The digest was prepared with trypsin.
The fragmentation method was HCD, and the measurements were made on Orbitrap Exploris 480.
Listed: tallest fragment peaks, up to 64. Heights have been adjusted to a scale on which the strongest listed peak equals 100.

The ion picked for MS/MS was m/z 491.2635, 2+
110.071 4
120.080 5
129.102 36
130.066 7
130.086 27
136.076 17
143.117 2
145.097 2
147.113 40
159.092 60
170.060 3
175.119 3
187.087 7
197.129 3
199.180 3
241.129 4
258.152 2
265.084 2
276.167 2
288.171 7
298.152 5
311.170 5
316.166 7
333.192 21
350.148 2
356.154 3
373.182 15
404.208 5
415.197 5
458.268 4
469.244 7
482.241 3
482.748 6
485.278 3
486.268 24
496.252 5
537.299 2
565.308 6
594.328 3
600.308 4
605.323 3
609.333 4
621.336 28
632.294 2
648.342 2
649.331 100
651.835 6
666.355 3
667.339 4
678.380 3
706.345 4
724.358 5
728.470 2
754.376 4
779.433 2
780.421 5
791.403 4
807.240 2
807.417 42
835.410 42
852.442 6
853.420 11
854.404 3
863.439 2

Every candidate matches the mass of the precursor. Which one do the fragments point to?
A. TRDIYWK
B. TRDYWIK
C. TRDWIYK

Answer: A
Totals of matched b and y ions: 10 for A, 6 for B and 6 for C.

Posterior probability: 0.99
Matched peaks: 147.11 [y1], 333.19 [y2], 496.25 [y3], 609.33 [y4], 724.36 [y5], 258.15 [b2], 373.18 [b3], 486.27 [b4], 649.33 [b5], 835.41 [b6], 129.10 [y1-H2O], 130.09 [y1-NH3], 316.17 [y2-NH3], 863.44 [y6-NH3], 241.13 [b2-NH3], 356.15 [b3-NH3], 469.24 [b4-NH3], 621.34 [a5], 807.42 [a6], 482.75 [prec-NH3^2], 350.15 [internal-YW], 136.08 [Imm-Y], 159.09 [Imm-W]